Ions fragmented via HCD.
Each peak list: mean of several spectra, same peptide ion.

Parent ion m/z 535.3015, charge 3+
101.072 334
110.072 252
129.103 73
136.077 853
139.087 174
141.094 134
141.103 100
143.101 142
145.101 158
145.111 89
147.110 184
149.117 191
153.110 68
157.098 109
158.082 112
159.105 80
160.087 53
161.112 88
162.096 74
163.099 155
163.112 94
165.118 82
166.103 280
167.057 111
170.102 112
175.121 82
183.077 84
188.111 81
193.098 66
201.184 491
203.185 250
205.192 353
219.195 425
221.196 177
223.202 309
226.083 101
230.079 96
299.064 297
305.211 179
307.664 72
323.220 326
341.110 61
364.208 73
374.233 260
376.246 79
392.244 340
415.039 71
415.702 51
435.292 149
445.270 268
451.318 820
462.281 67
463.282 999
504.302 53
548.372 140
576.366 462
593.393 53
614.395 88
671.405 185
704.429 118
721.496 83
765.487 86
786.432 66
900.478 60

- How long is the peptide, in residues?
  A total of 9 residues.

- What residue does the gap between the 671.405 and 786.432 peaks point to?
  Peak-to-peak difference 115.027; matches aspartate (D), residue mass 115.027.

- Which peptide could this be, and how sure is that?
  (itraq8)-SAIQNDGYK(itraq8) (prob. 99%)

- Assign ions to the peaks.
    463.282 b2
  136.077 immonium Y
  451.318 y1
  576.366 b3
  392.244 b1
  101.072 immonium Q
  445.270 b2-H2O
  671.405 y3
  305.211 tag ion
  435.292 a2
  548.372 a3
  704.429 b4
  786.432 y4
  900.478 y5

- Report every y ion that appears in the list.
  y1, y3, y4 and y5.

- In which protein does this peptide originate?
  Cold shock protein CspA (cspA, P0A9X9), residues 35 to 43.

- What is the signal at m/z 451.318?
  The peak at m/z 451.318 comes from y1, that is, the last residue (K), charge 1+.